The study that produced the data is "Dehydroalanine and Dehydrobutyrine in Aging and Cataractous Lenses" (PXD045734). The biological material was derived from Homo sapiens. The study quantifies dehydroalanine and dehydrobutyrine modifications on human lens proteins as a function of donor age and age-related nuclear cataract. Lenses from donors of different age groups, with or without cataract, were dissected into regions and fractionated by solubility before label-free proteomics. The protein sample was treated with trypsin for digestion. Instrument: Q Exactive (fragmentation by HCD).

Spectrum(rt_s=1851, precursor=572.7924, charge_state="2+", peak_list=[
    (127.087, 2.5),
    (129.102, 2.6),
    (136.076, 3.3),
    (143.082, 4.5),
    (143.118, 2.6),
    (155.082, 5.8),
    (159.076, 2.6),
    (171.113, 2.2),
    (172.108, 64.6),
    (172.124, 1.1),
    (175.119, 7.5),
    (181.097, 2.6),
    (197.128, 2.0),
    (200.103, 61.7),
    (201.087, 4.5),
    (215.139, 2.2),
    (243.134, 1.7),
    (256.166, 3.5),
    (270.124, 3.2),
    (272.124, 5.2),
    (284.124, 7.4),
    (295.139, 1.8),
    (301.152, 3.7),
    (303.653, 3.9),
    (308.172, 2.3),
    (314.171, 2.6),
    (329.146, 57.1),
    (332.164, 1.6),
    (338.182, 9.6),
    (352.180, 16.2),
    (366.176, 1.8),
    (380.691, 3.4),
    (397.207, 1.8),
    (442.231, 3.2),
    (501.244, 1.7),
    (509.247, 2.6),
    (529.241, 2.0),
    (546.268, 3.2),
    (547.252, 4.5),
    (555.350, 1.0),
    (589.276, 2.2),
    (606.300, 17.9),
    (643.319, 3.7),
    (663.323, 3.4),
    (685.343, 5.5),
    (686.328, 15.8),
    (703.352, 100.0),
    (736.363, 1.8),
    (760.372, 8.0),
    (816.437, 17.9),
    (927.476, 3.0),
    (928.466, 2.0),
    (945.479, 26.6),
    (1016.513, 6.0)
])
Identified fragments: y1 at 175.119, y2 at 338.182, y4 at 509.247, y5 at 606.300, y5^2 at 303.653, y6 at 703.352, y6^2 at 352.180, y7 at 816.437, y8 at 945.479, y9 at 1016.513, b2 at 200.103, b3 at 329.146, b4 at 442.231, y5-NH3 at 589.276, y5-NH3^2 at 295.139, y6-NH3 at 686.328, y8-H2O at 927.476, a2 at 172.108, a3 at 301.152, internal PG-CO at 127.087, internal PG at 155.082, internal AE at 201.087, internal EL-CO at 215.139, internal EL at 243.134, internal AEL at 314.171, internal PPGN at 366.176, internal PPGNY at 529.241, imm Y at 136.076
Leading candidate: (+57.02)-AAELPPGNYR
Reliability: high
Not ruled out: n/a
Mods: carbamidomethylation on the N-terminus | Calculated mass: 1143.5673 Da | Precursor error: +2.6 ppm | Matched intensity: 84% | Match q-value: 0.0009 | Protein: Beta-crystallin B1 (CRYBB1, P53674) | Location: 51-60 | Order not fixed by the main ion series: G7-N8